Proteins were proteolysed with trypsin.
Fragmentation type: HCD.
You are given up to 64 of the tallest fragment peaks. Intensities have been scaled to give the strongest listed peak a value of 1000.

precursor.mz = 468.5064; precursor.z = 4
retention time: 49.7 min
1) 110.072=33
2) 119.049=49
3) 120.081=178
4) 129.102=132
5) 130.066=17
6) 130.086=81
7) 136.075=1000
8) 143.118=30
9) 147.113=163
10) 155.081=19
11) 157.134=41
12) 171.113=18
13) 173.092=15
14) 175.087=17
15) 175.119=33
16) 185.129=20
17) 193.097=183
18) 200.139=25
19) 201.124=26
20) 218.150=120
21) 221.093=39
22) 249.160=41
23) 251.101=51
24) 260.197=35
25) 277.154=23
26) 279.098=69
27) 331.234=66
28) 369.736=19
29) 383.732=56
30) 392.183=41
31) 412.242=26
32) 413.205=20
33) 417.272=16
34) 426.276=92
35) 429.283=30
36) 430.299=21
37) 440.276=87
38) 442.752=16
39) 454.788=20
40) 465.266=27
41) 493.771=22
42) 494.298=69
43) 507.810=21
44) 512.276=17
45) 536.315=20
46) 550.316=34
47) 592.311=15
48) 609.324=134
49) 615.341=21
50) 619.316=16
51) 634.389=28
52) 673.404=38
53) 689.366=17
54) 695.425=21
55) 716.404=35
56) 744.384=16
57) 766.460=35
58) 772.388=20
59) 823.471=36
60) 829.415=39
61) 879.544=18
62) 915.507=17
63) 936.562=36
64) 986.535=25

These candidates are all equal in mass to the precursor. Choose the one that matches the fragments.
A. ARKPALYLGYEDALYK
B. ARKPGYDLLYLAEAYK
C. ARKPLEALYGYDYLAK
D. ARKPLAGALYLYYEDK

It's C: ARKPLEALYGYDYLAK. The matched b and y ions number 4 for A, 1 for B, 14 for C and 1 for D.

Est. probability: 99%
Peak annotations: y1-H2O = 129.102; y1-NH3 = 130.086; Y immonium = 136.075; y1 = 147.113; internal-AL-CO = 157.134; internal-AL = 185.129; internal-YG-CO = 193.097; y2-H2O = 200.139; y2-NH3 = 201.124; y2 = 218.150; internal-YG = 221.093; internal-LY-CO = 249.160; internal-YD-CO = 251.101; internal-LY = 277.154; internal-YD = 279.098; y3 = 331.234; b7^2 = 383.732; internal-DYL = 392.183; b8^2 = 440.276; y4 = 494.298; b10^2 = 550.316; y5 = 609.324; b12^2 = 689.366; b6 = 695.425; b7 = 766.460; y6 = 772.388; y7 = 829.415; b8 = 879.544